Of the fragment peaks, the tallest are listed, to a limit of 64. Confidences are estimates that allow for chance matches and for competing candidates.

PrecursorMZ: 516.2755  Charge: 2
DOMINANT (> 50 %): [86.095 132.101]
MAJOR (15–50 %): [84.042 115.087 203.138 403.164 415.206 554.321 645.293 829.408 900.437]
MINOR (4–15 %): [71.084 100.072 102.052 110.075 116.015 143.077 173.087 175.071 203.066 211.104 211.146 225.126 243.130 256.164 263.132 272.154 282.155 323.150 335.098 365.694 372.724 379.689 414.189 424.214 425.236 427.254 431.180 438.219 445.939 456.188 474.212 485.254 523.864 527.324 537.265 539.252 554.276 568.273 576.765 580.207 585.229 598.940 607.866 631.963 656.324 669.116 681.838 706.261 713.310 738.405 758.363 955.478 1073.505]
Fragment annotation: immonium L/I (86.10); y1 (132.10); y2 (203.14); b7 (829.41); b8 (900.44); b5 (645.29); int IEC[Carbamidomethyl] (403.16); immonium E-H2O (84.04); b2 (243.13); b6 (758.36); b2-H2O (225.13); y3-H2O (256.16); b4 (485.25)
Call: IEIEC[Carbamidomethyl]IAAL (prob. 0.99)
PTMs: carbamidomethylation on C5
Elemental formula: C45H78N10O15S
Calculated monoisotopic mass: 1030.5369 Da
Error: -0.4 ppm
Matched intensity: 41%
Cleavages seen: 6 of 8
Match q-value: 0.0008
Observed mass: 1030.536 Da

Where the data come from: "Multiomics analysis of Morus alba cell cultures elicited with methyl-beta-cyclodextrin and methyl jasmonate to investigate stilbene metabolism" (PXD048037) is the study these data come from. The specimen is from Morus alba. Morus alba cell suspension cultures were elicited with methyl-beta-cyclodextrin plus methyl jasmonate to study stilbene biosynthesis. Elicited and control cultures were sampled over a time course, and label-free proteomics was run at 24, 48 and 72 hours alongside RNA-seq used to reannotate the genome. The sample: material: suspension culture cells; extract: total protein, phenol extraction, tryptic digest. The digestion used trypsin. These are CID spectra acquired on 6550 iFunnel Q-TOF LC/MS.